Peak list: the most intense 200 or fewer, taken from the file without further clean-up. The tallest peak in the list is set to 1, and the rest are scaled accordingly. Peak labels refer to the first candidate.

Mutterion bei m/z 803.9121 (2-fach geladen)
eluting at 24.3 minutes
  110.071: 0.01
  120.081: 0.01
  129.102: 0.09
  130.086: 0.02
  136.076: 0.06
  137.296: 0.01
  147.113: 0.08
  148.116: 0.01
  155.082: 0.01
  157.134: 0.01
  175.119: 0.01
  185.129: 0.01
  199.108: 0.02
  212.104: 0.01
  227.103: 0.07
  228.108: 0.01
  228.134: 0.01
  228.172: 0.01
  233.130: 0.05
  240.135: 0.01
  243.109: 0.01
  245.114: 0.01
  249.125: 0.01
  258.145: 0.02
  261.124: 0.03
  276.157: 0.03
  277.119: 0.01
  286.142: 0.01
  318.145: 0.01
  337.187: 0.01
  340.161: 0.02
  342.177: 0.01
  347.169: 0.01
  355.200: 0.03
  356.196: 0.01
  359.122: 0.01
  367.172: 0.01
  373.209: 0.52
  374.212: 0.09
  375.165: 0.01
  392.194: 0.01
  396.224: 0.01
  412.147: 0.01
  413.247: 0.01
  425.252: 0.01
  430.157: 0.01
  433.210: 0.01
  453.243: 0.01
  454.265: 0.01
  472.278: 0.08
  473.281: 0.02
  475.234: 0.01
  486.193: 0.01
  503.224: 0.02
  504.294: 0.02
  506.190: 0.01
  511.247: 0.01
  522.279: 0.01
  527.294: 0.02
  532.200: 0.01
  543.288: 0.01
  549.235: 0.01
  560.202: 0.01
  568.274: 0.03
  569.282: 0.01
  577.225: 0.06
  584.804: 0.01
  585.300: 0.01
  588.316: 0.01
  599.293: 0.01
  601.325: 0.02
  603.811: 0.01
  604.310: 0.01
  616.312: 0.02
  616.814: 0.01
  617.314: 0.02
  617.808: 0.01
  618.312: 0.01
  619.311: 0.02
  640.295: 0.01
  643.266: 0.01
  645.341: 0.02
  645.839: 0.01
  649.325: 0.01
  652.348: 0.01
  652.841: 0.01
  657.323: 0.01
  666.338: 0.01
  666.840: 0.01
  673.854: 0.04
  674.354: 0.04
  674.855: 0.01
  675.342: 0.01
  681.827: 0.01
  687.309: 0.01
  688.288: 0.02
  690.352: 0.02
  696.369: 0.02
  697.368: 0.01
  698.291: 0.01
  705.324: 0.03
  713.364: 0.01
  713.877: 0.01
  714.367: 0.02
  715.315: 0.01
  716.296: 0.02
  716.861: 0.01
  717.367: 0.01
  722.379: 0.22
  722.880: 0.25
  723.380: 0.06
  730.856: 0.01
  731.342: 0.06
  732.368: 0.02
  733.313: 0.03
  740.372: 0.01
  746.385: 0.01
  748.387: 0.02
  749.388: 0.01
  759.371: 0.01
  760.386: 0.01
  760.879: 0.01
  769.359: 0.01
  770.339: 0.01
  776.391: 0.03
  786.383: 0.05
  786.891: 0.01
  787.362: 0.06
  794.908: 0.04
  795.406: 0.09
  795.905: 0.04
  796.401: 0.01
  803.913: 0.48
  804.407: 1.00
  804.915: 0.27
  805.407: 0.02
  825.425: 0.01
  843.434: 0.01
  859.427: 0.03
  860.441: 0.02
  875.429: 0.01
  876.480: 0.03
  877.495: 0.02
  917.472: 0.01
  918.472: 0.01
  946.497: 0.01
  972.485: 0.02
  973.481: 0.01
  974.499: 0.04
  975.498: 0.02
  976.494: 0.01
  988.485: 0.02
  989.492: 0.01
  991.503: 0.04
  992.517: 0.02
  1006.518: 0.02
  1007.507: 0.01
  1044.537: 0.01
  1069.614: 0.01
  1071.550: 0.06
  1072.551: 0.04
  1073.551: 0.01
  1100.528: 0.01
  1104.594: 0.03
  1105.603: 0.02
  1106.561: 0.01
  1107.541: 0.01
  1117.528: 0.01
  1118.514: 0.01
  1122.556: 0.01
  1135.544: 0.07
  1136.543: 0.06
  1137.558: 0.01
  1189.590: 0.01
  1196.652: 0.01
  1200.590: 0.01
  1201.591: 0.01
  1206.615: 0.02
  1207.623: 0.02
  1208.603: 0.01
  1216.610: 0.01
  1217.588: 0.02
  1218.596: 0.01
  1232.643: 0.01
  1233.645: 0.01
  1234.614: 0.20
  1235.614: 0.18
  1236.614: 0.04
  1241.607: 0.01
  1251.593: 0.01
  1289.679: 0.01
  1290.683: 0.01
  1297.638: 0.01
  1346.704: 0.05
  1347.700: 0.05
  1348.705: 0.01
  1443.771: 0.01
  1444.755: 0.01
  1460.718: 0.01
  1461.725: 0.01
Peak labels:
- 147.113: y1 +K
- 276.157: y2 +E
- 373.209: y3 +P
- 472.278: y4 +V
- 601.325: y5 +E
- 748.387: y6 +F
- 876.480: y7 +K
- 991.503: y8 +D
- 1104.594: y9 +L
- 1232.643: y10 +Q
- 1289.679: y11 +G
- 645.341: y11^2
- 1346.704: y12 +G
- 673.854: y12^2
- 1443.771: y13 +P
- 722.379: y13^2
- 261.124: b2 +YP
- 318.145: b3 +G
- 375.165: b4 +G
- 503.224: b5 +Q
- 616.312: b6 +L
- 731.342: b7 +D
- 859.427: b8 +K
- 1135.544: b10 +FE
- 568.274: b10^2
- 1234.614: b11 +V
- 666.338: b12^2 +P
- 1460.718: b13 +E
- 730.856: b13^2
- 129.102: y1-H2O
- 130.086: y1-NH3
- 258.145: y2-H2O
- 355.200: y3-H2O
- 454.265: y4-H2O
- 974.499: y8-NH3
- 713.364: y13-H2O^2
- 713.877: y13-NH3^2
- 243.109: b2-H2O
- 486.193: b5-NH3
- 599.293: b6-NH3
- 988.485: b9-H2O
- 1117.528: b10-H2O
- 1118.514: b10-NH3
- 1216.610: b11-H2O
- 1217.588: b11-NH3
- 657.323: b12-H2O^2
- 233.130: a2
- 347.169: a4
- 475.234: a5
- 588.316: a6
- 1206.615: a11
- 794.908: prec-H2O^2
- 795.406: prec-NH3^2
- 803.913: prec^2
- 155.082: int PG
- 199.108: int PE-CO
- 212.104: int PGG
- 227.103: int PE
- 249.125: int FE-CO
- 277.119: int FE
- 340.161: int PGGQ
- 356.196: int GGQL
- 453.243: int PGGQL
- 120.081: F immonium
- 136.076: Y immonium
- 148.116: y1 isotope
- 228.108: int PE isotope
- 374.212: y3 isotope
- 473.281: y4 isotope
- 645.839: y11^2 isotope
- 666.840: b12^2 isotope
- 674.354: y12^2 isotope
- 674.855: y12^2 2nd isotope
- 722.880: y13^2 isotope
- 723.380: y13^2 2nd isotope
- 749.388: y6 isotope
- 795.905: prec-NH3^2 isotope
- 796.401: prec-NH3^2 2nd isotope
- 975.498: y8-NH3 isotope
- 976.494: y8-NH3 2nd isotope
- 989.492: b9-H2O isotope
- 1105.603: y9 isotope
- 1136.543: b10 isotope
- 1207.623: a11 isotope
- 1218.596: b11-NH3 isotope
- 1233.645: y10 isotope
- 1235.614: b11 isotope
- 1236.614: b11 2nd isotope
- 1290.683: y11 isotope
- 1347.700: y12 isotope
- 1348.705: y12 2nd isotope
- 1461.725: b13 isotope
Sequence: YPGGQLDKFEVPEK, probability 0.99
Mods: none | Formula: C74H111N17O23 | Precursor mass error: +3.6 ppm | Explained intensity: 60% | Bonds covered: 13 of 13 | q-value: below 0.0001 | Protein: DNA-directed RNA polymerase subunit beta (rpoB1, Q6LXI9) | Protein positions: 250-263 | Protein's organism: Methanococcus maripaludis

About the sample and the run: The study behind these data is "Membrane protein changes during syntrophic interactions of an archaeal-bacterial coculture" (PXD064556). Organisms in this study: Nitratidesulfovibrio vulgaris str. Hildenborough and Methanococcus maripaludis S2. Recorded for this sample: treatment: monoculture; material: whole cells; medium: CCMA medium, anaerobic, 37 °C; time: stationary phase. Proteins were cut into peptides with trypsin. Note that the data were acquired on Orbitrap Exploris 480 with HCD fragmentation.